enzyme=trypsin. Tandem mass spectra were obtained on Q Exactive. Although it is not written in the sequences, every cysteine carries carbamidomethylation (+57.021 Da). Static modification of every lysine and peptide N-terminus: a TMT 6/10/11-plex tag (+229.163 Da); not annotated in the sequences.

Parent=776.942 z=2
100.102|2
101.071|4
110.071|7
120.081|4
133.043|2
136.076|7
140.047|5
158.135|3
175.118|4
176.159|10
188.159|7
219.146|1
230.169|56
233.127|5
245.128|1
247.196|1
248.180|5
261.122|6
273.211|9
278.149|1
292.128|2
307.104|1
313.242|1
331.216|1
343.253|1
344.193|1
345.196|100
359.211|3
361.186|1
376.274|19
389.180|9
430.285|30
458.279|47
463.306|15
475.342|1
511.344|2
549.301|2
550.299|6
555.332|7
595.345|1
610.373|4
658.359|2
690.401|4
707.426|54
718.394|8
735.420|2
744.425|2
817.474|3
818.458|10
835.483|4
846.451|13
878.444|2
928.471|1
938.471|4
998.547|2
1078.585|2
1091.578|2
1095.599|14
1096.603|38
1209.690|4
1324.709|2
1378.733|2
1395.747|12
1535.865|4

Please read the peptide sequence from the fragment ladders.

Given a precursor m/z of 776.942 and a charge of 2+, the neutral mass equals 1551.869 Da.

y ions, from the C-terminus, starting at water plus a proton (19.018):
y1 376.274: +357.256 = K(+229.16)
y2 463.306: +87.032 = S
y3 610.373: +147.067 = F
y4 707.426: +97.053 = P
y5 835.483: +128.057 = Q
y6 998.547: +163.064 = Y
y7 1095.599: +97.052 = P
Step from the last y ion to MH+: 457.28 = perhaps D + L/I, or E + V, after taking off the terminal +229.16 (order unknown)

From a start of one proton (1.007), the b ions read from the N-terminal end:
b1 345.196: +344.189 = D with the terminal +229.16
b2 458.279: +113.083 = L/I
b3 555.332: +97.053 = P
b4 718.394: +163.062 = Y
b5 846.451: +128.057 = Q

The peptide matched here is DIPYQPFSK; its mass is calculated as 1551.870 Da. The ladders do not distinguish L from I.

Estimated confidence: confident, 99%
Matched peaks:
* 376.274 = y1
* 463.306 = y2
* 610.373 = y3
* 707.426 = y4
* 835.483 = y5
* 998.547 = y6
* 1095.599 = y7
* 345.196 = b1
* 458.279 = b2
* 555.332 = b3
* 718.394 = b4
* 846.451 = b5
* 690.401 = y4-NH3
* 817.474 = y5-H2O
* 818.458 = y5-NH3
* 430.285 = a2
* 233.127 = internal PY-CO
* 245.128 = internal PF
* 261.122 = internal PY
* 292.128 = internal YQ
* 389.180 = internal PYQ
* 101.071 = Imm-Q
* 120.081 = Imm-F
* 136.076 = Imm-Y
* 230.169 = intact tag